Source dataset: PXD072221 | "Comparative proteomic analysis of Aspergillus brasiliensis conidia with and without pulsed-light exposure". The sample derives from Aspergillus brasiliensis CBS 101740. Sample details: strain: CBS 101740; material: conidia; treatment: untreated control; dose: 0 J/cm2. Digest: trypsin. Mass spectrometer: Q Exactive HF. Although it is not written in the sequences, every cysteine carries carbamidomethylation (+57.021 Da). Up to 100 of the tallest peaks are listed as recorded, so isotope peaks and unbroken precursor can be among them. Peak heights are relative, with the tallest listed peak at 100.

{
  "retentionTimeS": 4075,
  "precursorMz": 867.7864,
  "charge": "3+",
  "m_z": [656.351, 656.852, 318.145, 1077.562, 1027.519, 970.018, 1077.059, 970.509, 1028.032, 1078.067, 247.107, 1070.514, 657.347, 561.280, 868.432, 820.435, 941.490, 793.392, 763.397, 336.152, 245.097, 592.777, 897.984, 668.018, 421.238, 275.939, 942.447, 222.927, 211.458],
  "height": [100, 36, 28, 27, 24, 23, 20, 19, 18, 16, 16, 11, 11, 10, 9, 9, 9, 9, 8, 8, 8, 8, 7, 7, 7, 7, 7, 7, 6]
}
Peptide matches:
#1 YTAIVDGSGVIVDPQGLDREELVR: 0.90
Mods: none | Molecular formula: C113H185N31O39 | Error: -2.8 ppm | Cleavages seen: 8 of 23 | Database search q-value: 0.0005 | Protein match: NAD-specific glutamate dehydrogenase (ASPBRDRAFT_51188, A0A1L9UUL6) | Residues the ladder does not order: Y1-A3, G9-I11, V12-D13, P14-R24
Annotated peaks:
656.351  y11 2+
656.852  y11 2+ 13C
318.145  b3-H2O
1077.562  y20 2+ 13C
1027.519  y19 2+
970.018  y18 2+
1077.059  y20 2+
1078.067  y20 2+ 13C2
247.107  b2-H2O
941.490  y17 2+
763.397  y13 2+
336.152  b3
897.984  y16 2+